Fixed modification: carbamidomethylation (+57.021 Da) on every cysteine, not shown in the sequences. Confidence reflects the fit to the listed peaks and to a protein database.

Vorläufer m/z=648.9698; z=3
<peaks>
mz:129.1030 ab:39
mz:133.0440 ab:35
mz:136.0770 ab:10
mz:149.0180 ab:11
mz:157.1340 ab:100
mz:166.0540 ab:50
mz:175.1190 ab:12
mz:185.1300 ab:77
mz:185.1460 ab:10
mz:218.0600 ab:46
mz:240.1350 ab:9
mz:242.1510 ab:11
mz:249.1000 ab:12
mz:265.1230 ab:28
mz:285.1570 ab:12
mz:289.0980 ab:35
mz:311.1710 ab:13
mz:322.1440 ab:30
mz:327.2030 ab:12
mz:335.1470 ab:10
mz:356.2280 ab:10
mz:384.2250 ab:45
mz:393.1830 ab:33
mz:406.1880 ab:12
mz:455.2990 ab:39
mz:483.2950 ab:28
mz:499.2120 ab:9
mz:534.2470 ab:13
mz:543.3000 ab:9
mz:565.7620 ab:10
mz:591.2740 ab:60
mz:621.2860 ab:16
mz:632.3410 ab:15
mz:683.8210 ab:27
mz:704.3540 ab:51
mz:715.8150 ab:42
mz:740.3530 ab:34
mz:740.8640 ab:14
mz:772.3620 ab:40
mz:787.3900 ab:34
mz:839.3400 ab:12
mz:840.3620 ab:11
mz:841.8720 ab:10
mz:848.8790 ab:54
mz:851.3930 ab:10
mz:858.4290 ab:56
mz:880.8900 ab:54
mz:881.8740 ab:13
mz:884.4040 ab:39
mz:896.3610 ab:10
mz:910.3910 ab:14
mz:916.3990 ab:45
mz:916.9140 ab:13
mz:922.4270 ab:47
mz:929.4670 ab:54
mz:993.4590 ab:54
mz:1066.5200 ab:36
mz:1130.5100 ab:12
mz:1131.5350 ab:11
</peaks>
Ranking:
* IAGCLGDQHAAM[Oxidation]LGQACR, probability 0.99
Modifications: oxidation on M12
Formula: C77H129N27O26S3
Backbone bonds with an ion: 15 of 17
Identified fragments: y_1 (175.1190), y_2 (335.1470), y_3 (406.1880), y_4 (534.2470), y_5 (591.2740), y_6 (704.3540), y_7 (851.3930), y_8 (922.4270), y_9 (993.4590), y_10 (1130.5100), y_10 2+ (565.7620), y_13 2+ (715.8150), y_14 2+ (772.3620), y_16 2+ (880.8900), y_17 2+ (916.3990), b_2 (185.1300), b_3 (242.1510), b_12 2+ (621.2860), y_7-CH4SO (787.3900), y_8-CH4SO (858.4290), y_9-CH4SO (929.4670), y_10-CH4SO (1066.5200), y_13-CH4SO 2+ (683.8210), y_17-CH4SO 2+ (884.4040), a_2 (157.1340), int(GC) (218.0600), int(AGC) (289.0980), imm. C(cam) (133.0440)

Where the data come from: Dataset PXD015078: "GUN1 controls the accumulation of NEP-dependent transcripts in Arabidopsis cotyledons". Sample: Arabidopsis thaliana. Sample details: strain: Col-0; genotype: wild type; material: seedlings (cotyledons); treatment: none (no lincomycin); time: 6 days after sowing; extract: soluble protein fraction. The peptides come from proteins digested with trypsin. Analysis was carried out on Q Exactive.